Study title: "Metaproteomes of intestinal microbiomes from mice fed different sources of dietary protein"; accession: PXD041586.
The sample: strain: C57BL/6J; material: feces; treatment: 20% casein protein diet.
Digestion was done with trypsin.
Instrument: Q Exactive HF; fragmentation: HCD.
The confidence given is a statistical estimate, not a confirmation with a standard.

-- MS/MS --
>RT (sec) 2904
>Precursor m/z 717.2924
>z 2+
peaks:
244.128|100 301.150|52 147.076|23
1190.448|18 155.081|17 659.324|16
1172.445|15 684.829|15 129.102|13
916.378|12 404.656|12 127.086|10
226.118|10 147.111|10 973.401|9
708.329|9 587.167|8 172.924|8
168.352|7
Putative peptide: APGSSLGC(+57.02)GEGC(+57.02)GPQ (90%)
Mods: carbamidomethylation on C8 and carbamidomethylation on C12
Calculated mass: 1432.5711 Da
Explained intensity: 73%
Bond coverage: 6 of 14
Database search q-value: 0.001
Neutral mass: 1432.570 Da
Explained peaks: 127.09 -> internal PG-28; 147.08 -> y1; 155.08 -> internal PG; 226.12 -> b3; 244.13 -> y2; 301.15 -> y3; 916.38 -> b10; 973.40 -> b11; 1172.45 -> b13-18; 1190.45 -> b13